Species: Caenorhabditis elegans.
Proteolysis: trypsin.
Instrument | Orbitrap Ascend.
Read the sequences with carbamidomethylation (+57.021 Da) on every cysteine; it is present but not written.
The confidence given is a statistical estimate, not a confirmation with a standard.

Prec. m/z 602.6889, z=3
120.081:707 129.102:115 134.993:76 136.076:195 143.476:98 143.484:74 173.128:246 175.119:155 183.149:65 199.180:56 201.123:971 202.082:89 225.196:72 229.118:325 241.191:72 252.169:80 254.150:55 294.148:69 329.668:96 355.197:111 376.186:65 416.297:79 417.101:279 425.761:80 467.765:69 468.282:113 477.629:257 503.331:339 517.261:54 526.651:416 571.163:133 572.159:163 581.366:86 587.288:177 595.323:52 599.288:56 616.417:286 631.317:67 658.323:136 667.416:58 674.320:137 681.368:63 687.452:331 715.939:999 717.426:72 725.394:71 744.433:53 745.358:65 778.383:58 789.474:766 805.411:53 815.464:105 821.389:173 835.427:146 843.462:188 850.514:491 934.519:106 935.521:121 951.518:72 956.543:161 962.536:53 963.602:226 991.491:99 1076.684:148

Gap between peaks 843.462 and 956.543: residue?
A gap of 113.081 fits leucine or isoleucine (L/I), residue mass 113.084.

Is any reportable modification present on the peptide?
No, there is none to report.

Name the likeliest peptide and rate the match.
DIFPEKLIYALSIKR, probability 99%

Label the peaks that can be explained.
120.08 imm. F | 136.08 imm. Y | 175.12 y1 | 201.12 a2 | 229.12 b2 | 252.17 y4++ | 355.20 internal PEK | 376.19 b3 | 416.30 y3 | 425.76 y7++ | 468.28 internal PEKL | 477.63 y12+++ | 503.33 y4 | 526.65 y13+++ | 581.37 internal PEKLI | 616.42 y5 | 667.42 y11++ | 687.45 y6 | 715.94 y12++ | 744.43 internal PEKLIY | 789.47 y13++ | 815.46 a7 | 843.46 b7 | 850.51 y7 | 956.54 b8 | 963.60 y8 | 1076.68 y9